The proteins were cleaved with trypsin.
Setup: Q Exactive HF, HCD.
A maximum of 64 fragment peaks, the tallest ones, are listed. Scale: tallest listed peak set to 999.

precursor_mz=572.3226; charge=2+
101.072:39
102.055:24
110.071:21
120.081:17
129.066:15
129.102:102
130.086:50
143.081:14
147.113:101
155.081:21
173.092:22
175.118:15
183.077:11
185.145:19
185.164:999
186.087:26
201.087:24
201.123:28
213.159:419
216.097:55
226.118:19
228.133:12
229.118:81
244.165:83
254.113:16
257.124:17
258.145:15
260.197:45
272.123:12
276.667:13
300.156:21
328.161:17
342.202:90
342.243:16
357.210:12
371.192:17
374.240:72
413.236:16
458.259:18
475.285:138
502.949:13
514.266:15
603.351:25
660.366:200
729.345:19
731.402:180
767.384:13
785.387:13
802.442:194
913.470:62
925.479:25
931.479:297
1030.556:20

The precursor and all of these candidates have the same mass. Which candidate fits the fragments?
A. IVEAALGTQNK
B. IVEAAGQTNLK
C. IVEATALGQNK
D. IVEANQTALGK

B - IVEAAGQTNLK.

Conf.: secure, 99%
Annotated peaks: 101.072: imm. Q; 102.055: imm. E; 129.066: internal AG; 129.102: y1-18; 130.086: y1-17; 143.081: internal AA; 147.113: y1; 173.092: internal EA-28; 183.077: internal EA-18; 185.164: a2; 186.087: internal GQ; 201.087: internal EA; 201.123: internal VE-28; 213.159: b2; 216.097: internal TN; 228.133: internal NL; 229.118: internal VE; 254.113: internal EAA-18; 257.124: internal AGQ; 260.197: y2; 272.123: internal EAA; 300.156: internal VEA; 328.161: internal AAGQ; 342.202: b3; 357.210: y3-17; 371.192: internal VEAA; 374.240: y3; 413.236: b4; 458.259: y4-17; 475.285: y4; 603.351: y5; 660.366: y6; 731.402: y7; 802.442: y8; 913.470: y9-18; 931.479: y9; 1030.556: y10